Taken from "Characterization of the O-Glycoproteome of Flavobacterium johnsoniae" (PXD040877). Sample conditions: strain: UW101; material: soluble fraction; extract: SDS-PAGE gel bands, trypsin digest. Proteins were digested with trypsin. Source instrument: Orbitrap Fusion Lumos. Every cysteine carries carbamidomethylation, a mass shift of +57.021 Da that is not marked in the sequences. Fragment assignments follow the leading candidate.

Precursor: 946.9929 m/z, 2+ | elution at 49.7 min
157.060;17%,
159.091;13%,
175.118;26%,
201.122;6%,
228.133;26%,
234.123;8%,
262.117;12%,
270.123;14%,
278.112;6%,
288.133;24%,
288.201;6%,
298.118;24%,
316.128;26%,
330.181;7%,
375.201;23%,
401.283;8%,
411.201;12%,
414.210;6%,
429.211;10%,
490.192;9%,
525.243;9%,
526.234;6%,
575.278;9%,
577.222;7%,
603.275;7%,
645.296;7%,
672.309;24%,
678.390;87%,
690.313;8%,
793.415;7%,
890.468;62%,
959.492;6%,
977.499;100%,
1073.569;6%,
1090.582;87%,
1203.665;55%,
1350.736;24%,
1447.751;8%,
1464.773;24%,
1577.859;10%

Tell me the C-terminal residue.
Arginine, written R.

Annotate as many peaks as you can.
977.50 → y8
678.39 → y5
1090.58 → y9
890.47 → y7
1203.67 → y10
175.12 → y1
228.13 → internal LN
316.13 → b2
1464.77 → y12
672.31 → b5-H2O
298.12 → b2-H2O
288.13 → a2
1350.74 → y11
375.20 → internal LNF
159.09 → imm W
411.20 → b3-H2O
262.12 → internal NF
1577.86 → y13
429.21 → b3
490.19 → internal PDYN
525.24 → b4-H2O
1447.75 → y12-NH3
234.12 → internal NF-CO
401.28 → y3
603.28 → internal PDYNI
793.42 → y6
201.12 → internal LS
414.21 → internal WLN
288.20 → y2
959.49 → y8-H2O
278.11 → internal YN

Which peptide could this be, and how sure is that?
EWLNFLLSPDYNIIR
Confidence in the match: secure
Could also be: -

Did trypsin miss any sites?
No.